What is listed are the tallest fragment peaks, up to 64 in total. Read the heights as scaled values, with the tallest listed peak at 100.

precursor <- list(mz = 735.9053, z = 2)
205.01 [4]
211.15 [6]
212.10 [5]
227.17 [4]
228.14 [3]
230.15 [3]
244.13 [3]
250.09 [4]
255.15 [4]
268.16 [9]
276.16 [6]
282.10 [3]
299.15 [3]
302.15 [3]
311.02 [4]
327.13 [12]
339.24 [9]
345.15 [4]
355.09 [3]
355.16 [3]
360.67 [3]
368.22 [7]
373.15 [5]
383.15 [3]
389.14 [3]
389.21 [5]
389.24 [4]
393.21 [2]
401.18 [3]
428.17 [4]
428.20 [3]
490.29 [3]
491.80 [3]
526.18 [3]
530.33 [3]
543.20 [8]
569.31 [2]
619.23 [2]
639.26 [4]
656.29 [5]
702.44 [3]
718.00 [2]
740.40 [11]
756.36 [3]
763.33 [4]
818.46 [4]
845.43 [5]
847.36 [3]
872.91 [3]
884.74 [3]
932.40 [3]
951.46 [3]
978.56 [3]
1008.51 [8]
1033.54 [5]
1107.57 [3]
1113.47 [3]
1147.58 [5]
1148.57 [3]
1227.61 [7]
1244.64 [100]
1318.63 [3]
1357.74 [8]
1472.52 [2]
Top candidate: IIPNDTDIVTLEK
Confidence: confident
Mods: none
Monoisotopic mass: 1469.7977 Da
Precursor error: -1.1 ppm
Backbone bonds with an ion: 8 of 12
From protein: Large ribosomal subunit protein uL2m (RML2, P32611)
Residues: 63-75
Protein's organism: Saccharomyces cerevisiae
Fragment annotation:
276.16 y2
389.24 y3
490.29 y4
702.44 y6
1033.54 y9
1147.58 y10
1244.64 y11
1357.74 y12
227.17 b2
1227.61 y11-17
327.13 PND internal
543.20 PNDTD internal
656.29 PNDTDI internal

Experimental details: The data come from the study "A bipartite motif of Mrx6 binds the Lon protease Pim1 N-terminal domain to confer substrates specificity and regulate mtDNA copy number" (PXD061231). Taxonomy: Saccharomyces cerevisiae. Experimental condition: material: mitochondria. Proteolysis: trypsin. Data were collected on impact II. Charge deconvolution was applied to those fragments whose charge was readable.